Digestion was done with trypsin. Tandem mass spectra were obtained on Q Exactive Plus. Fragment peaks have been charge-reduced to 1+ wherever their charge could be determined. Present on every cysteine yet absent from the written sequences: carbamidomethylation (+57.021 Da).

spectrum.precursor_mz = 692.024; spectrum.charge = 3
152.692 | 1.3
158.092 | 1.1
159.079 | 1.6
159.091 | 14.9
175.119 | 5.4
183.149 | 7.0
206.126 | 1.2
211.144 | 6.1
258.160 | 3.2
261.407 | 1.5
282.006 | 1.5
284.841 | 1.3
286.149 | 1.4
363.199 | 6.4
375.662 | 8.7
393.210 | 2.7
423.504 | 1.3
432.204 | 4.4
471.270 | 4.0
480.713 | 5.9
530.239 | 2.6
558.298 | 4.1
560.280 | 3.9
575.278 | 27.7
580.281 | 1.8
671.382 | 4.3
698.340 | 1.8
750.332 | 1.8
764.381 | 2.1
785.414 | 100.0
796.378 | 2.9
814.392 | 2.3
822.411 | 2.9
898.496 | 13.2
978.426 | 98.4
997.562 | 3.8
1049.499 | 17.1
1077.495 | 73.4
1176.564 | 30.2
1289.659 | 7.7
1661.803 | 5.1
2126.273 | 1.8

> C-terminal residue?
Arginine, symbol R.

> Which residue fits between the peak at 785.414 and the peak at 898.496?
Here the gap is 113.082, a match for leucine or isoleucine (L/I) with its residue mass of 113.084.

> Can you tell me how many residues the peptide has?
Peptide length = 18 residues.

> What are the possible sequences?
{"ERPDHDIDVVIPIPDTSR": "secure, 99%"}

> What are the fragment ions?
y1 175.119, y3 363.199, y5 575.278, y7 785.414, y7^2 393.210, y8 898.496, y9 997.562, b2 286.149, b6^2 375.662, b7^2 432.204, b8 978.426, b9 1077.495, b10 1176.564, b11 1289.659, y1-17 158.092, b8-18^2 480.713, a9 1049.499, internal IP-28 183.149, internal IP 211.144

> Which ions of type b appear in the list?
b2, b6, b7, b8, b9, b10 and b11.

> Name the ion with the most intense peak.
Peak m/z 785.414 -> y7: the last 7 residues (PIPDTSR), charge 1+.

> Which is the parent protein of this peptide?
Amidophosphoribosyltransferase (purF, Q51342), residues 288 to 305.